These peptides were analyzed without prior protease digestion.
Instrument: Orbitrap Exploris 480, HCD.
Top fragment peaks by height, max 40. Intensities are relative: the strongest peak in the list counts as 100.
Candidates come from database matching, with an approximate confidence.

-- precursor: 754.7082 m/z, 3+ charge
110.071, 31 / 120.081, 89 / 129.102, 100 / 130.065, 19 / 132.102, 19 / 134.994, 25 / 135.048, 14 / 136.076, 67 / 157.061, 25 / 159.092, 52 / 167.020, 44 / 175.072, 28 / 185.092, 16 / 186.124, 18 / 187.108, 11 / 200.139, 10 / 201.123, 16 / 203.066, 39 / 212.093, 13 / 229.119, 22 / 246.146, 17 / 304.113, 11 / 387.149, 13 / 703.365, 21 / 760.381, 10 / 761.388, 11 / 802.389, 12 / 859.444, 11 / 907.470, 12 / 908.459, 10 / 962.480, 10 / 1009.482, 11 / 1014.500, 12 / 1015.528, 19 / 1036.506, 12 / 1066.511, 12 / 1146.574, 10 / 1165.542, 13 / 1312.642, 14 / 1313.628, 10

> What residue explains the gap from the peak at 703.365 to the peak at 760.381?
The step is 57.016; glycine (G) has residue mass 57.021 and matches it.

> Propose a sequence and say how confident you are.
  SDTTGKLGFEEFKYLWNNI, 99%

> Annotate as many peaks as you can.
[(120.081, "F immonium"), (132.102, "y1"), (136.076, "Y immonium"), (159.092, "W immonium"), (175.072, "a2"), (186.124, "internal GK"), (203.066, "b2"), (229.119, "y2-NH3"), (246.146, "y2"), (304.113, "b3"), (387.149, "b4-H2O"), (703.365, "b7"), (760.381, "b8"), (802.389, "b14²⁺"), (907.470, "b9"), (1036.506, "b10"), (1165.542, "b11")]

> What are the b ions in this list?
b2, b3, b7, b8, b9, b10, b11 and b14.

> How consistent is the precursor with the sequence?
From the calculated m/z, 754.7074, an error of +1.0 ppm follows.

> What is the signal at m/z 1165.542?
The peak at m/z 1165.542 comes from b11, that is, the first 11 residues (SDTTGKLGFEE), charge 1+.